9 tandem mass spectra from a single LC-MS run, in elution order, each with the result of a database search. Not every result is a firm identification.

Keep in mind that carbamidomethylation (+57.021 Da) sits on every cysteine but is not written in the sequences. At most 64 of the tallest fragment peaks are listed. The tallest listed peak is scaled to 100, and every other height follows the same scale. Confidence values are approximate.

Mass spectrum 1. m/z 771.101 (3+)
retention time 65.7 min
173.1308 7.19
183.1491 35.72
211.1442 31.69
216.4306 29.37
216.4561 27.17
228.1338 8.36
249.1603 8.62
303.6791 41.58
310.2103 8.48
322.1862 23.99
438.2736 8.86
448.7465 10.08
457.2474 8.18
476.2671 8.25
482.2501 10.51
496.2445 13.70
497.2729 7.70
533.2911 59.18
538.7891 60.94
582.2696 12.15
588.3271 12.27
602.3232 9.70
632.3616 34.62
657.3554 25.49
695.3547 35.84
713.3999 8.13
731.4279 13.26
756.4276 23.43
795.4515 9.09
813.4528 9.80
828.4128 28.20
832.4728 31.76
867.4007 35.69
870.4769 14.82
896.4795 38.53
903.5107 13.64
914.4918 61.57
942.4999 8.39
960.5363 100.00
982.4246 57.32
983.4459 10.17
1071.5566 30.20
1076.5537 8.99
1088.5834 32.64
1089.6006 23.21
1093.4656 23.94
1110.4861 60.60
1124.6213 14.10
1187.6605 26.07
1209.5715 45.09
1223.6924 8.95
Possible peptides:
1. QQKQSLIGLISHYINQIAEK [0.55]
2. HFIPKEIFIPRDIDETLVK at M+1 [0.05]
More than one sequence is compatible with the scan.
Measured neutral mass: 2310.281 Da
Peak labels, assuming the first:
  496.2445 b4-NH3
  588.3271 y5
  713.3999 b6
Looks chimeric with: LREEGKDYIVQDGDIMEFR (3+), giving y2 322.1862, y4 582.2696, y5 695.3547, y7 867.4007, y8 982.4246, y9 1110.4861

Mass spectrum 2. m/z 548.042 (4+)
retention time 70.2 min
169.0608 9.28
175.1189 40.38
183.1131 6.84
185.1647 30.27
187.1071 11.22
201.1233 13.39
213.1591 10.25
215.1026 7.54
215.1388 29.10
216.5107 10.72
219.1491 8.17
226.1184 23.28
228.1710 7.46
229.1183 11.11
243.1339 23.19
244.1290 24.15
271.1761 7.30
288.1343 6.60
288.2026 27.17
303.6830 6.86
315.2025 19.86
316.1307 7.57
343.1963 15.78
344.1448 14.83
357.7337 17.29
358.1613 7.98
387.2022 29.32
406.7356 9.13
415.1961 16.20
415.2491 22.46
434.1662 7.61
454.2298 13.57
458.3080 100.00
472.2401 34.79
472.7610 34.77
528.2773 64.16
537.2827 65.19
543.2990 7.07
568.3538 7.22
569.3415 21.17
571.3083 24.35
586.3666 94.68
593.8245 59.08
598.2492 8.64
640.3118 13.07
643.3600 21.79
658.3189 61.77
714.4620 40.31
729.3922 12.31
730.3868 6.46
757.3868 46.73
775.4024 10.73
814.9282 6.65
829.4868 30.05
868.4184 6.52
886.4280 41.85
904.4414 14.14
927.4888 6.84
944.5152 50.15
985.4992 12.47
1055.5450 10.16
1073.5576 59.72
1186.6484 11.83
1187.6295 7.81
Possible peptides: no confident match
Measured neutral mass: 2188.139 Da

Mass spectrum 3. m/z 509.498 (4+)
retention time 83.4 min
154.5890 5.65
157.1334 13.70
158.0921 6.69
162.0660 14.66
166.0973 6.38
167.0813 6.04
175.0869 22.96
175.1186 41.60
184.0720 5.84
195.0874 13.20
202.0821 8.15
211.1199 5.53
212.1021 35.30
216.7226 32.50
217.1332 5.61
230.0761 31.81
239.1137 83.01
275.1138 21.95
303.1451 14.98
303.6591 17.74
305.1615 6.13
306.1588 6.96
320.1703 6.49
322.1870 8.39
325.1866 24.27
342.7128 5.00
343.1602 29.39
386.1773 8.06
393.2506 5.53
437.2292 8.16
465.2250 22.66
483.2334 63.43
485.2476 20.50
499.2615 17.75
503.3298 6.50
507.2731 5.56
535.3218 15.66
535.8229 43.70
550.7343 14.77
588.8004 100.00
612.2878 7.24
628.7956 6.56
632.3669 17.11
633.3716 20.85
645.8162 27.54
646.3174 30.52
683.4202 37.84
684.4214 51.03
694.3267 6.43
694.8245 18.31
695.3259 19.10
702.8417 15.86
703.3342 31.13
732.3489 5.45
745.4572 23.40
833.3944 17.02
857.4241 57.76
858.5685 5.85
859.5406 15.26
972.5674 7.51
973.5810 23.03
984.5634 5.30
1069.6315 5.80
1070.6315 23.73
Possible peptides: unknown
Measured neutral mass: 2033.963 Da

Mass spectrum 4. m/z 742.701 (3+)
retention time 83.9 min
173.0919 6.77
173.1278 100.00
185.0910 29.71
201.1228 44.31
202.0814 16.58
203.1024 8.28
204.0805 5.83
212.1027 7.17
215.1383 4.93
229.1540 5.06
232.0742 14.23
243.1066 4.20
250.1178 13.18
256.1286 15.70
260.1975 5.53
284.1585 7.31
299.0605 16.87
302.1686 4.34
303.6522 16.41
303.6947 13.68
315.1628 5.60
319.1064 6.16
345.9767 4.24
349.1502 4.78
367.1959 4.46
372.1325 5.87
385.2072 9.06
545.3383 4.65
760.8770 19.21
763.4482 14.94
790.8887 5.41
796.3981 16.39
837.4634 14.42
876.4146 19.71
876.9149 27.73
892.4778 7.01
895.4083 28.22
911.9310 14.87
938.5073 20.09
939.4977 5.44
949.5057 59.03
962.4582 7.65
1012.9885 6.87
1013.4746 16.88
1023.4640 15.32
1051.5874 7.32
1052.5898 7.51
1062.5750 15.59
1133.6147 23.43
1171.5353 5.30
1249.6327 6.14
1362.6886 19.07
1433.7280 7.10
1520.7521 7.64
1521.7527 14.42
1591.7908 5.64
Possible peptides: unassigned
Measured neutral mass: 2225.081 Da

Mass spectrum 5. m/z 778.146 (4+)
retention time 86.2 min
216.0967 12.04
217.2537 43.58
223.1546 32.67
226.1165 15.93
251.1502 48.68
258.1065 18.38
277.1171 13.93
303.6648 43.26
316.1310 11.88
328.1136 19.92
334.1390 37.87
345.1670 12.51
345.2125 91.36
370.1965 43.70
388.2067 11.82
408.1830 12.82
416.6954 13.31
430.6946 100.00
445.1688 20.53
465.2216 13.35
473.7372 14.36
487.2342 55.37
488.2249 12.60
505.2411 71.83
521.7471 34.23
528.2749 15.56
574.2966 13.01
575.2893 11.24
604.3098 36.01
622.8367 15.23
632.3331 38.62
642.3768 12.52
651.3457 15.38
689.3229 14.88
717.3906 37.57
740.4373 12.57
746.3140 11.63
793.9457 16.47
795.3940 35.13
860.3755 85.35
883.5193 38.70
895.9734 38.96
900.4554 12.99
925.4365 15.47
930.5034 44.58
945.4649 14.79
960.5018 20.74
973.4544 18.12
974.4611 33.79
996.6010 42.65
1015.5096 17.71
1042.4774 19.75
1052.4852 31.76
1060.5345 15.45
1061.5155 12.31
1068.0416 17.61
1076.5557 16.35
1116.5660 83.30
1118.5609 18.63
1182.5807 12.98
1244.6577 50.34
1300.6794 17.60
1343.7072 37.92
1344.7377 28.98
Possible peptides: no peptide assigned
Measured neutral mass: 3108.555 Da
Some peaks fit a peptide that may have been co-isolated: HIHWDGNLSQEGFEIVKGEGGVIVCPTK (4+), giving b2 251.1502, y3 345.2125, b3 388.2067, y4 505.2411, y5 604.3098, b7 860.3755, y9 930.5034, y11 1116.5660

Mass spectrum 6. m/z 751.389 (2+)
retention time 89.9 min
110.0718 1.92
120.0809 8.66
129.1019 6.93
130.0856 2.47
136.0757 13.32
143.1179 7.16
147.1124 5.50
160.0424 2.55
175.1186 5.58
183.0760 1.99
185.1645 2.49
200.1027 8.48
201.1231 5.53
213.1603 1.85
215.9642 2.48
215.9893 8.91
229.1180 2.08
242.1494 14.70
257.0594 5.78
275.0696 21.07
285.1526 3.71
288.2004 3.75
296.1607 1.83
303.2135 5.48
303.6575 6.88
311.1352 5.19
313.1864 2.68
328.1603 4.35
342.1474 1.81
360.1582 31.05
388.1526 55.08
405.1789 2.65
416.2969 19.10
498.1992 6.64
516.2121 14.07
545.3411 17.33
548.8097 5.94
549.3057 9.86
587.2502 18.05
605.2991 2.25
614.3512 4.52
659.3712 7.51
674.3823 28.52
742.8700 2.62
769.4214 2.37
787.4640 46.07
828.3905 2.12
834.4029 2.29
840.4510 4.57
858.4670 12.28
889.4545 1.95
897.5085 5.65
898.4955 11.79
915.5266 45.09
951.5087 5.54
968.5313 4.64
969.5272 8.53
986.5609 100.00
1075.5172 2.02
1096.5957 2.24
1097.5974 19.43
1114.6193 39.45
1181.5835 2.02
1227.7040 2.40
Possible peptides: no peptide assigned
Measured neutral mass: 1500.763 Da

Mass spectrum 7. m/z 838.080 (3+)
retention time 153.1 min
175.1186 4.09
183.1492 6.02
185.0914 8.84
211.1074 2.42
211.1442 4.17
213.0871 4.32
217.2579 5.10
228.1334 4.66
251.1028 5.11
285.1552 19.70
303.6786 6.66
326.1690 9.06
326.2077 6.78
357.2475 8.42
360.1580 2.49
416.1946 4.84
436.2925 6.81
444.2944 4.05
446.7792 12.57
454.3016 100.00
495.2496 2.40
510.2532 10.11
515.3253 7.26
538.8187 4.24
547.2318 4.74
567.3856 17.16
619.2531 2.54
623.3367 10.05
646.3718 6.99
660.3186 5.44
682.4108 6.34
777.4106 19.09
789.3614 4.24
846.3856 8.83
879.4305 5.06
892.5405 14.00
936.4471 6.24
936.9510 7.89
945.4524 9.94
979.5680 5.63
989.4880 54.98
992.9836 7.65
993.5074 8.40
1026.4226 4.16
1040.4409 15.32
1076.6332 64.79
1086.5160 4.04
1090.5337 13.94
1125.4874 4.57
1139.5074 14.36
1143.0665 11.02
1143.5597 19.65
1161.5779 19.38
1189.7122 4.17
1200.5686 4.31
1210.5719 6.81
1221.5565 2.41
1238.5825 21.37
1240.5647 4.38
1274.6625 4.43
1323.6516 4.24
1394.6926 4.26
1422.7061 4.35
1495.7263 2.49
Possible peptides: not identified
Measured neutral mass: 2511.218 Da
Some peaks fit a peptide that may have been co-isolated: GVQMMLDAVVDYLPSPLDIPPIK (3+), giving b3 285.1552, y3 357.2475, b4 416.1946, y4 454.3016, y5 567.3856, b6 660.3186, y6 682.4108, b8 846.3856, b9 945.4524, y10 1076.6332, y11 1189.7122

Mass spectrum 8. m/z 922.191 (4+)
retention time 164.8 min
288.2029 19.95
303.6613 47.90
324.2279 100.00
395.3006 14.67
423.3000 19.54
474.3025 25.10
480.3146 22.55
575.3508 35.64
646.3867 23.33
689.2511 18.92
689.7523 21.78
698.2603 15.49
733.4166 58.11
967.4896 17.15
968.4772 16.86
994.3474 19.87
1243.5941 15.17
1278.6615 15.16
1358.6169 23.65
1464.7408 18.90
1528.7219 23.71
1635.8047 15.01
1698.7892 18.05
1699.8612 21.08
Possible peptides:
1. WAGMCGEMAGDQTAVPLLVGIGLDEFSM(+15.99)SATSVLR [0.90]
Share of listed intensity explained: 61% | Protein match: Phosphoenolpyruvate-protein phosphotransferase (ptsI, P45595) | Species: Streptococcus mutans | Measured neutral mass: 3684.735 Da
Peak labels:
  288.2029 y2
  324.2279 internal PLL
  474.3025 y4
  480.3146 internal PLLVG
  575.3508 y5
  646.3867 y6
  733.4166 y7
  967.4896 y9
  994.3474 b9
  1243.5941 y11
  1358.6169 y12
  1528.7219 y14

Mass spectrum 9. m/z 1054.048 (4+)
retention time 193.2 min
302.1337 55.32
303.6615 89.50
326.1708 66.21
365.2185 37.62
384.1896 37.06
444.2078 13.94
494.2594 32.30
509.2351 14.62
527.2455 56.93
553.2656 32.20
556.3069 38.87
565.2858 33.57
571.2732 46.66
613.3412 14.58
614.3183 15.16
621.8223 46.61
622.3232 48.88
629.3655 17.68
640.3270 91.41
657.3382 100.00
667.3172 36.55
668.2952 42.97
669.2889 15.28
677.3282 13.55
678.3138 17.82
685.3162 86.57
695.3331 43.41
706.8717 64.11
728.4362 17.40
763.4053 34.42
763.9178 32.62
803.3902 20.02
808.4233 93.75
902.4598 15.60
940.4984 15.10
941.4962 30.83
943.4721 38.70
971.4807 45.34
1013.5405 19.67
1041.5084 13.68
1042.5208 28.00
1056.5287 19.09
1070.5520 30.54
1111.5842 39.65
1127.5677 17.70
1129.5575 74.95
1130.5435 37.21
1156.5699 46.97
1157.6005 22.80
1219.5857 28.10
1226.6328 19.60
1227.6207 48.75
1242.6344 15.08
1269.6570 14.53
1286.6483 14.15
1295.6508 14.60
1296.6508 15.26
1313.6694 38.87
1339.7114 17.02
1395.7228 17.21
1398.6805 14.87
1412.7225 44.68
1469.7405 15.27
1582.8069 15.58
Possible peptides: unidentified
Measured neutral mass: 4212.163 Da

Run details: Taxonomy: Streptococcus mutans serotype C. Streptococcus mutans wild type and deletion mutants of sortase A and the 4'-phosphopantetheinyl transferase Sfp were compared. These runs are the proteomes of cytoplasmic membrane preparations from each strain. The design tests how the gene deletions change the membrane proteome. Sample details: material: cytoplasmic membrane; medium: Terleckyj defined medium; genotype: wild type. The proteins had been digested by trypsin. Instrument of acquisition: Q Exactive HF.